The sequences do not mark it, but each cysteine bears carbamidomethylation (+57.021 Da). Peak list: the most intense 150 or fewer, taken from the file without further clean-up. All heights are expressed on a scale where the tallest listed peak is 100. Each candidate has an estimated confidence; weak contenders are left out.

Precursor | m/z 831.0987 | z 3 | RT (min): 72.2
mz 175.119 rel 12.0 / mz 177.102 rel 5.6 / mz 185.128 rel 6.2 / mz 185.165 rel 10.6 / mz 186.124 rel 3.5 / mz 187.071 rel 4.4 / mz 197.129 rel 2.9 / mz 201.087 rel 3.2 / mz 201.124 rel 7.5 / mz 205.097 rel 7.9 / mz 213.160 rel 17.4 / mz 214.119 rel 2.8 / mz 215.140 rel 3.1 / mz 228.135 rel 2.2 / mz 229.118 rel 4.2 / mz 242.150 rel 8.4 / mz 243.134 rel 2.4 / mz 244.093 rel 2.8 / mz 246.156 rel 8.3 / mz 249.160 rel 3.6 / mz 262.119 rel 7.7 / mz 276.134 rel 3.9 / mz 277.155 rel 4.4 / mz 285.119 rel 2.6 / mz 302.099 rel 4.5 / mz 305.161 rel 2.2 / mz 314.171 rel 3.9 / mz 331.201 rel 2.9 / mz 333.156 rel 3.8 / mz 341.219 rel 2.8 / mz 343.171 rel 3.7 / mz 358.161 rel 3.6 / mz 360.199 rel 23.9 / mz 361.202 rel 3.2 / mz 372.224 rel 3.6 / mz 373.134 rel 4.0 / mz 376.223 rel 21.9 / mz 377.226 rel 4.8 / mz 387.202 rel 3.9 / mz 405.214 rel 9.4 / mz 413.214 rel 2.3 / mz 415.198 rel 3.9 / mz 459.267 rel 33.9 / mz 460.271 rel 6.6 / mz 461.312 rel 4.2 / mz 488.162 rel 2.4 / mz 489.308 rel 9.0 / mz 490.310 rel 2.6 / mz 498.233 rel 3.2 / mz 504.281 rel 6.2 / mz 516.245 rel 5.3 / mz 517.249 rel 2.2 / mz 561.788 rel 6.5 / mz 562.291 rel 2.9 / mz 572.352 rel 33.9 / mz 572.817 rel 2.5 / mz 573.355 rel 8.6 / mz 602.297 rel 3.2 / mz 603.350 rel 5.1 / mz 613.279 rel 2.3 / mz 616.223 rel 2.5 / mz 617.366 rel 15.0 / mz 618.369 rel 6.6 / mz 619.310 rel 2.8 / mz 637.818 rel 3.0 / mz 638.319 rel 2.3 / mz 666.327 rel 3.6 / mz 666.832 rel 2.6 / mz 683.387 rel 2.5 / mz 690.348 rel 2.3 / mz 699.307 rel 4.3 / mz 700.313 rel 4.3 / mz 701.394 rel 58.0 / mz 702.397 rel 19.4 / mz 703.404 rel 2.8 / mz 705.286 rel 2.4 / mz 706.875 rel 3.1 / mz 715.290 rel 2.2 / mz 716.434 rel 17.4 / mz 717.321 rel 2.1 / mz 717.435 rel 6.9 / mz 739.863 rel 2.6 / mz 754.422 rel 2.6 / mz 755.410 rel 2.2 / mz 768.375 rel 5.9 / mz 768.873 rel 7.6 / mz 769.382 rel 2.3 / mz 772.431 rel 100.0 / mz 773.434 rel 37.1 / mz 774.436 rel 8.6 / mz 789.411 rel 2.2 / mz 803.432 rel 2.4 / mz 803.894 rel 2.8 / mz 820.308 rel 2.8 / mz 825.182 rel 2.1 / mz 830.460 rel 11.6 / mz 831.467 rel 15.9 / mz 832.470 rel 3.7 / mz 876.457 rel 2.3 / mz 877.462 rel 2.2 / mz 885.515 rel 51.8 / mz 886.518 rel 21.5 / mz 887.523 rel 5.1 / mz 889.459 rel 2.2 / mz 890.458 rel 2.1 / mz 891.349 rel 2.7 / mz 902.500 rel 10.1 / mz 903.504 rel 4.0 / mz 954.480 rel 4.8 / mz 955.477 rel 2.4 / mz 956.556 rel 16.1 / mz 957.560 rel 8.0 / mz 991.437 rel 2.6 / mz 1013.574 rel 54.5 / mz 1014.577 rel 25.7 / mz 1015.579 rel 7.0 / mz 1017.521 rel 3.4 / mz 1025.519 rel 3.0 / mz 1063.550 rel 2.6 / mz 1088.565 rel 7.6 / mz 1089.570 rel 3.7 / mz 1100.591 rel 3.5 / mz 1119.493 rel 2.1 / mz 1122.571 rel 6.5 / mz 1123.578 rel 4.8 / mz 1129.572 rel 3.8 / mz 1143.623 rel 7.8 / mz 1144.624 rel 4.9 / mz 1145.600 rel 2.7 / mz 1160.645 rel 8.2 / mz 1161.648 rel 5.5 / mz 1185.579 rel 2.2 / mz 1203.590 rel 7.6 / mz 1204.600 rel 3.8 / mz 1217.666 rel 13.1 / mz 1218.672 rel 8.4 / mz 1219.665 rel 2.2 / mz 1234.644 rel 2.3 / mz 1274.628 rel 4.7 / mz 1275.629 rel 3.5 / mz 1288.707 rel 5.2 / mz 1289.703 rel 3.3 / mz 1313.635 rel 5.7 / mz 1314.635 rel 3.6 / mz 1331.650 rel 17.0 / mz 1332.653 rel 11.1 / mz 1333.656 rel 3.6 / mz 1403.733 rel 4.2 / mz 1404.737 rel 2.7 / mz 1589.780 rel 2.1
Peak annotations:
- y1+ +R, 175.12
- y2+ +A, 246.16
- y3+ +N, 360.20
- y4+ +V, 459.27
- y5+ +L, 572.35
- y6+ +E, 701.39
- y7+ +A, 772.43
- y8+ +L, 885.52
- y9+ +A, 956.56
- y10+ +G, 1013.57
- y11+ +F, 1160.65
- y12+ +G, 1217.67
- y13+ +A, 1288.71
- y14+ +D, 1403.73
- y16+ +N(deam)A, 1589.78
- b2+ +IV, 213.16
- b3+ +Y, 376.22
- b4+ +L, 489.31
- b5+ +Q, 617.37
- b6+ +V, 716.43
- b8+ +DA, 902.50
- b9+ +N(deam), 1017.52
- b10+ +A, 1088.57
- b11+ +D, 1203.59
- b12+ +A, 1274.63
- b13+ +G, 1331.65
- y3-NH3+, 343.17
- y6-H2O+, 683.39
- y7-H2O+, 754.42
- y7-NH3+, 755.41
- y11-NH3+, 1143.62
- b11-H2O+, 1185.58
- b13-H2O+, 1313.64
- a2+, 185.17
- a4+, 461.31
- internal GF-CO, 177.10
- internal AL, 185.13
- internal VN-CO, 186.12
- internal DA, 187.07
- internal AE, 201.09
- internal GF, 205.10
- internal VN, 214.12
- internal EL-CO, 215.14
- internal QV, 228.14
- internal LQ, 242.15
- internal EL, 243.13
- internal DAG, 244.09
- internal YL-CO, 249.16
- internal GFG, 262.12
- internal AGF, 276.13
- internal YL, 277.16
- internal DAN(deam), 302.10
- internal LAE, 314.17
- internal AGFG, 333.16
- internal LQV, 341.22
- internal DAN(deam)A, 373.13
- internal YLQ, 405.21
- internal VYLQ, 504.28
- y3+ iso1, 361.20
- b3+ iso1, 377.23
- y4+ iso1, 460.27
- b4+ iso1, 490.31
- y5+ iso1, 573.36
- b5+ iso1, 618.37
- y6+ iso1, 702.40
- y6+ iso2, 703.40
- b6+ iso1, 717.44
- y7+ iso1, 773.43
- y7+ iso2, 774.44
- y8+ iso1, 886.52
- y8+ iso2, 887.52
- b8+ iso1, 903.50
- y9+ iso1, 957.56
- y10+ iso1, 1014.58
- y10+ iso2, 1015.58
- b10+ iso1, 1089.57
- y11-NH3+ iso1, 1144.62
- y11+ iso1, 1161.65
- b11+ iso1, 1204.60
- y12+ iso1, 1218.67
- y12+ iso2, 1219.67
- b12+ iso1, 1275.63
- y13+ iso1, 1289.70
- b13-H2O+ iso1, 1314.64
- b13+ iso1, 1332.65
- b13+ iso2, 1333.66
- y14+ iso1, 1404.74
Candidate: IVYLQVDAN(deam)ADAGFGALAELVNAR
Certainty: secure, 98%
Molecular formula: C111H175N29O36
Mass error: -0.5 ppm
Share of listed intensity explained: 81%
Backbone bonds with an ion: 21 of 23
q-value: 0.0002
Protein match: Glucose-6-phosphate 1-dehydrogenase (zwf2, Q0K136)
Residues: 94-117
Protein's organism: Cupriavidus necator
Observed mass: 2490.274 Da

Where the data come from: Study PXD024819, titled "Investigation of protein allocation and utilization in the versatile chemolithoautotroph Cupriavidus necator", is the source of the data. The sample was sourced from Cupriavidus necator H16. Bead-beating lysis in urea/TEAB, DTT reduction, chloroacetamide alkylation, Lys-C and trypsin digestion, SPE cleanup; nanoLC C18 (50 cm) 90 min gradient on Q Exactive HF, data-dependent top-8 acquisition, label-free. Experimental condition: strain: H16 (DSM 428); genome: GCA_000009285.2; material: whole cells; setting: chemostat steady state; medium: minimal medium, ammonium limitation (fructose carbon source); dilution rate: 0.25 per hour. Cleavage enzyme: trypsin. Run on Q Exactive HF, fragmented with HCD.